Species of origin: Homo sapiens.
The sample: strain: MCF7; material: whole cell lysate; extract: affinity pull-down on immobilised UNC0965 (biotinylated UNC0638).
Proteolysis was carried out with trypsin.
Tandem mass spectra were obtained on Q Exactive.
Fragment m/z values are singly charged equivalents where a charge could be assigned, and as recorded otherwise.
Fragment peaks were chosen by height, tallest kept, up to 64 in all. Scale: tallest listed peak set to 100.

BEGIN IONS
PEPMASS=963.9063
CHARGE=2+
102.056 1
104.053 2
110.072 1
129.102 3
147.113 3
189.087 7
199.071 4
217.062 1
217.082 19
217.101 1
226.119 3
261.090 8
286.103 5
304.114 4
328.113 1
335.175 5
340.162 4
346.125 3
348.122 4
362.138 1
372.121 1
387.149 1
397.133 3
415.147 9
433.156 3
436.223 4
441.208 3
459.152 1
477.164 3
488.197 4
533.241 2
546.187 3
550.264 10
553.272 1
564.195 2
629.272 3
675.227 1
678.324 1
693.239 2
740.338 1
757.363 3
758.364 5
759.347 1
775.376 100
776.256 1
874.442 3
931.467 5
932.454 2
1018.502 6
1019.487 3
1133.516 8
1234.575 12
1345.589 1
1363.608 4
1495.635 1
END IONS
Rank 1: SESEMETDSGVPQNTGMK
Match confidence: 99%
Elemental formula: C75H123N21O34S2 | Calculated monoisotopic mass: 1925.7983 Da | Precursor mass error: -0.1 ppm | Protein: La-related protein 7 (LARP7, Q4G0J3) | Location: 411-428 | Stretches of unproven order: S1-E2, G16-M17
What each peak is: y7 = 775.376, b2 = 217.082, y12 = 1234.575, y5 = 550.264, b4-H2O = 415.147, y11 = 1133.516, int. EM = 261.090, a2 = 189.087, y10 = 1018.502, y3 = 335.175, b3-H2O = 286.103, y9 = 931.467, y13 = 1363.608, int. SEM = 348.122, y4 = 436.223, int. PQN = 340.162, b2-H2O = 199.071, b3 = 304.114, int. PQ = 226.119, int. PQNT = 441.208, b4 = 433.156, y7-H2O = 757.363, y8 = 874.442, y1 = 147.113, int. ESEM = 477.164, int. ESE = 346.125, b5-H2O = 546.187, int. PQNTGM = 629.272, y1-H2O = 129.102, immonium M = 104.053, b6 = 693.239, y5-NH3 = 533.241, b5 = 564.195, int. MET = 362.138, int. ESE-H2O = 328.113, y6 = 678.324, b6-H2O = 675.227, immonium E = 102.056